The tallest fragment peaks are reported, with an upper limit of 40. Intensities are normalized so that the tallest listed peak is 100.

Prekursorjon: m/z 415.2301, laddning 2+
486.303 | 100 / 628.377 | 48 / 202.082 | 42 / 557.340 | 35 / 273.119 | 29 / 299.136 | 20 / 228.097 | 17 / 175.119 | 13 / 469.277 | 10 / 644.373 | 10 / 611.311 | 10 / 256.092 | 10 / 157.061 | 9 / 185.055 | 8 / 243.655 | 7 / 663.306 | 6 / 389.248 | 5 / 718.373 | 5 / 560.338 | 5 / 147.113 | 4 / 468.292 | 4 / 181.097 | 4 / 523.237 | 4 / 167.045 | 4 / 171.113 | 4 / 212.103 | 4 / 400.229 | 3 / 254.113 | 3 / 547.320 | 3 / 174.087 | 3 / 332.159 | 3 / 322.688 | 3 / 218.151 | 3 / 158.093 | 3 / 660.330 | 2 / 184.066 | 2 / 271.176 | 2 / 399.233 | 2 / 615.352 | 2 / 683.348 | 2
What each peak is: y1 +R 175.119; y3 +TL 389.248; y4 +P 486.303; y4 2+ 243.655; y5 +A 557.340; y6 +A 628.377; b2 +SN 202.082; b3 +A 273.119; y1-NH3 158.093; y2-NH3 271.176; y4-H2O 468.292; y4-NH3 469.277; b2-NH3 185.055; b3-NH3 256.092; a2 174.087
Likeliest peptide: SNAAPTLR
Confidence: 99%
PTMs: none | Molecular formula: C34H60N12O12 | Calculated monoisotopic mass: 828.4454 Da | Mass error: +0.3 ppm | Matched intensity: 71% | Observed mass: 828.446 Da | Residues whose order the peaks leave open: S1-N2, T6-L7

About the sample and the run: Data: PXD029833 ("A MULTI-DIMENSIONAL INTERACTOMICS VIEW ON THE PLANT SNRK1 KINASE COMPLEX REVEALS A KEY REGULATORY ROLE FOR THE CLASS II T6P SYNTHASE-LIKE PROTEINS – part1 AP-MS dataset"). organism=Arabidopsis thaliana. The study maps the protein interaction landscape of the plant SnRK1 kinase complex in Arabidopsis. This part holds affinity purification–mass spectrometry runs of GSrhino-tagged SnRK1 subunits and interactors, expressed in cell cultures or seedlings, with some experiments using DSP cross-linking or digitonin. Digestion protease: trypsin.